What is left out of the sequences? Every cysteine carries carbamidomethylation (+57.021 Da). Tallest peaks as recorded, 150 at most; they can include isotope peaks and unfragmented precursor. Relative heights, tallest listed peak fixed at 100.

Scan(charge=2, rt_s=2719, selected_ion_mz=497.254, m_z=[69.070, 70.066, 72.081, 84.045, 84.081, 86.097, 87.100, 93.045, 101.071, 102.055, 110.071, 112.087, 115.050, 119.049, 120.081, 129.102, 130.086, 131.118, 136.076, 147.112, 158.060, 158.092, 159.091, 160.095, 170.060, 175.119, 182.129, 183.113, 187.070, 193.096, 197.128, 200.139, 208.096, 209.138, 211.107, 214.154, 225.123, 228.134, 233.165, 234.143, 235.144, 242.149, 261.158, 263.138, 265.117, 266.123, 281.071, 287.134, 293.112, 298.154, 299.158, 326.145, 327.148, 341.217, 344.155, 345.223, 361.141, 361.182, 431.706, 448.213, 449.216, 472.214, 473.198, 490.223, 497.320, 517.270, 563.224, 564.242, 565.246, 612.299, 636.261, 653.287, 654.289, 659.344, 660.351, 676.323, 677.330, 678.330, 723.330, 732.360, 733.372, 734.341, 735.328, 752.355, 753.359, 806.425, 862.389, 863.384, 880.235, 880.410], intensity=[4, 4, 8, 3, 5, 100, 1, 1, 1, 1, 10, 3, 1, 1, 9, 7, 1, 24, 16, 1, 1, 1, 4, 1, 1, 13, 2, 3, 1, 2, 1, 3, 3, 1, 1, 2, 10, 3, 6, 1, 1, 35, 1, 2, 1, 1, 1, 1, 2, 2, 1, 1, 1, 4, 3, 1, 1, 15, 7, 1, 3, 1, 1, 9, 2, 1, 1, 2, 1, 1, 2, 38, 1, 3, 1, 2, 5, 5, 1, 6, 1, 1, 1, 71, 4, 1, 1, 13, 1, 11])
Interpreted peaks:
175.12  y1
361.18  y3
490.22  y4
653.29  y5
327.15  y5++
752.36  y6
880.41  y7
242.15  b2
341.22  b3
158.09  y1-NH3
287.13  y2-NH3
344.16  y3-NH3
472.21  y4-H2O
473.20  y4-NH3
636.26  y5-NH3
734.34  y6-H2O
735.33  y6-NH3
863.38  y7-NH3
431.71  y7-H2O++
225.12  b2-NH3
214.15  a2
187.07  int EG
200.14  int QV-CO
228.13  int QV
235.14  int VY-CO
263.14  int VY
265.12  int YE-CO
293.11  int YE
72.08  imm. V
84.05  imm. E-H2O
86.10  imm. L/I
101.07  imm. Q
102.06  imm. E
112.09  imm. R-NH3
136.08  imm. Y
87.10  imm. L/I isotope
654.29  y5 isotope
753.36  y6 isotope
Best candidate: IQVYEGER
Confidence in the match: 99%
Mods: none | Molecular formula: C43H68N12O15 | Calculated monoisotopic mass: 992.4927 Da | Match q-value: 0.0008 | Protein: Heat shock 70 kDa protein (PBANKA_0711900, A0A509AK78) | Precursor neutral mass: 992.493 Da | Specificity: one end was not made by the enzyme

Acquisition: The enzyme used for digestion was trypsin. The experiment used Q Exactive Plus as its mass spectrometer.